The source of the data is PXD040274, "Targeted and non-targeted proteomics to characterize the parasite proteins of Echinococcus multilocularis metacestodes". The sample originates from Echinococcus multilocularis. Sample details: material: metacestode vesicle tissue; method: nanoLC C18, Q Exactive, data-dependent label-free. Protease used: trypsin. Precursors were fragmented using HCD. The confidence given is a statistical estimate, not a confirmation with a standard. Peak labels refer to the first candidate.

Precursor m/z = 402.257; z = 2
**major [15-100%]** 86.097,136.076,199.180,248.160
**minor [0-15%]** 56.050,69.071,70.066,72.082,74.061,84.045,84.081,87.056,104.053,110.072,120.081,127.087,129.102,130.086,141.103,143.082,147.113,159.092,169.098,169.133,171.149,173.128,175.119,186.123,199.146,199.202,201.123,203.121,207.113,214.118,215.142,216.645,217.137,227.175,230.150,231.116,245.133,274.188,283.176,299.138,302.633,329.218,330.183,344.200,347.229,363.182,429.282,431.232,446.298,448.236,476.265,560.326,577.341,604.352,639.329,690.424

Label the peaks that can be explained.
72.082 immonium V
74.061 immonium T
84.081 immonium K-NH3
86.097 immonium L/I
104.053 immonium M
129.102 y1-H2O
130.086 y1-NH3
147.113 y1
171.149 internal VV-CO
173.128 internal VT-CO
199.146 internal VV
199.180 a2
201.123 internal VT
203.121 internal MV-CO
215.142 y4-NH3++
217.137 internal IM-CO
227.175 b2
230.150 y2-H2O
231.116 internal MV
245.133 internal IM
248.160 y2
329.218 y3-H2O
330.183 internal MVV
344.200 internal IMV
347.229 y3
431.232 internal MVVT
446.298 y4
577.341 y5
690.424 y6

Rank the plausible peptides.
IIMVVTK [0.99]

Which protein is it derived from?
glutamine--fructose-6-phosphate transaminase (isomerizing) (EmuJ_000097800, A0A087VYF2), residues 614 to 620.

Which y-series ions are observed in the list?
y1, y2, y3, y4, y5 and y6.

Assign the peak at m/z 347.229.
The m/z 347.229 peak is y3, meaning the last 3 residues (VTK), charge 1+.

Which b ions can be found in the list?
b2.